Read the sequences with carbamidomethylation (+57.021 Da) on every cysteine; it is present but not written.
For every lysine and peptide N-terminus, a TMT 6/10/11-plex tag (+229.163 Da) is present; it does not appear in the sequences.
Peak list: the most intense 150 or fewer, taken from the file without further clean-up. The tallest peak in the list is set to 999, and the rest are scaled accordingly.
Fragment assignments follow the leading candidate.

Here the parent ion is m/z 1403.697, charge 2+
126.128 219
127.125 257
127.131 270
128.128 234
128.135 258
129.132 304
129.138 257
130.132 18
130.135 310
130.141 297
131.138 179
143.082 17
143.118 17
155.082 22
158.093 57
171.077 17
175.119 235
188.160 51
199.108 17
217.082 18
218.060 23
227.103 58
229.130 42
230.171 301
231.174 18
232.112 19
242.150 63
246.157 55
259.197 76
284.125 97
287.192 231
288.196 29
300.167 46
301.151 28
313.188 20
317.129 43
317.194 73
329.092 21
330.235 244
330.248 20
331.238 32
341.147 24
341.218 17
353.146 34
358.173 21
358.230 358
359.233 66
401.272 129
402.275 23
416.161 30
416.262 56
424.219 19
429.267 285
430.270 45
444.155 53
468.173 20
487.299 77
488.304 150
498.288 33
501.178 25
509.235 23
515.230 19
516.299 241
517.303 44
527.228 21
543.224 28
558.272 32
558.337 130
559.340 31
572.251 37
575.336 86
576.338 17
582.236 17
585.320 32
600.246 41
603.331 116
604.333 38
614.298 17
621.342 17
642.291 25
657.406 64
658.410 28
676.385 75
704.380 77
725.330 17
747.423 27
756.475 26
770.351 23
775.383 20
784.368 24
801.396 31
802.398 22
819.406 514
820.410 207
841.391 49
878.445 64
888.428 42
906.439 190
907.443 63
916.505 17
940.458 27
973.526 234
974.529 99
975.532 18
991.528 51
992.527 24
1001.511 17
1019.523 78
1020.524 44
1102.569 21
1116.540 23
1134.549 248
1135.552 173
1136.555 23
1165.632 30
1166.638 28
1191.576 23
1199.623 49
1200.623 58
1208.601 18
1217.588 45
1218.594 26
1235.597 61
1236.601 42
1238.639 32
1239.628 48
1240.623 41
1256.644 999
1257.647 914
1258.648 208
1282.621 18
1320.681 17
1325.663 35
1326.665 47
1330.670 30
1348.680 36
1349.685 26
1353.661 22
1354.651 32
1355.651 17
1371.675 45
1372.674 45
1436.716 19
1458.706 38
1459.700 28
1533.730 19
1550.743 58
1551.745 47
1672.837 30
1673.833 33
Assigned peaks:
175.119: y1+
246.157: y2+
317.194: y3+
416.262: y4+
487.299: y5+
558.337: y6+
657.406: y7+
756.475: y8+
916.505: y9+
973.526: y10+
1102.569: y11+
1199.623: y12+
1256.644: y13+
1371.675: y14+
1458.706: y15+
1672.837: y17+
287.192: b1+
358.230: b2+
429.267: b3+
516.299: b4+
603.331: b5+
704.380: b6+
819.406: b7+
906.439: b8+
1019.523: b9+
1134.549: b10+
1235.597: b11+
1348.680: b12+
1550.743: b14+
158.093: y1-NH3+
229.130: y2-NH3+
300.167: y3-NH3+
1238.639: y13-H2O+
1239.628: y13-NH3+
1353.661: y14-H2O+
1354.651: y14-NH3+
498.288: b4-H2O+
585.320: b5-H2O+
801.396: b7-H2O+
888.428: b8-H2O+
1001.511: b9-H2O+
1116.540: b10-H2O+
1217.588: b11-H2O+
1330.670: b12-H2O+
259.197: a1+
330.235: a2+
401.272: a3+
488.304: a4+
575.336: a5+
676.385: a6+
878.445: a8+
991.528: a9+
1320.681: a12+
143.082: internal-AA
155.082: internal-GP
199.108: internal-PE-CO
217.082: internal-TD
218.060: internal-GC
227.103: internal-PE
242.150: internal-VAA
284.125: internal-GPE
313.188: internal-AAVA
317.129: internal-GCV
341.147: internal-GPEG
341.218: internal-VVAA
444.155: internal-PEGC
543.224: internal-PEGCV
642.291: internal-PEGCVV
230.171: tag ion
126.128: reporter
127.125: reporter
127.131: reporter
128.128: reporter
128.135: reporter
129.132: reporter
129.138: reporter
130.132: reporter
130.135: reporter
130.141: reporter
131.138: reporter
231.174: tag ion isotope
288.196: b1+ isotope
331.238: a2+ isotope
359.233: b2+ isotope
402.275: a3+ isotope
430.270: b3+ isotope
517.303: b4+ isotope
559.340: y6+ isotope
576.338: a5+ isotope
604.333: b5+ isotope
658.410: y7+ isotope
802.398: b7-H2O+ isotope
820.410: b7+ isotope
907.443: b8+ isotope
974.529: y10+ isotope
975.532: y10+ 2nd isotope
992.527: a9+ isotope
1020.524: b9+ isotope
1135.552: b10+ isotope
1136.555: b10+ 2nd isotope
1200.623: y12+ isotope
1218.594: b11-H2O+ isotope
1236.601: b11+ isotope
1240.623: y13-NH3+ isotope
1257.647: y13+ isotope
1258.648: y13+ 2nd isotope
1349.685: b12+ isotope
1355.651: y14-NH3+ isotope
1372.674: y14+ isotope
1459.700: y15+ isotope
1551.745: b14+ isotope
1673.833: y17+ isotope
Best hit: GAASSTDSLDTLSN[Deamidated]GPEGCVVAAVAAR
Confidence: 99%
Modifications: deamidation on N14
Calculated mass: 2805.3654 Da
Cleavages seen: 26 of 26
From protein: Neurofilament heavy polypeptide (Nefh, P19246)
Position in protein: 67-93
Taxon: Mus musculus
Order taken from the database: none

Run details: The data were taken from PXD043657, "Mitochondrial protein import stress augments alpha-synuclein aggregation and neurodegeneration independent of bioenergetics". Species sampled: Mus musculus. The sample: material: spinal cord, Triton X-100 insoluble fraction; extract: 0.5% Triton X-100 insoluble fraction. enzyme=trypsin. Source instrument: Orbitrap Fusion Lumos.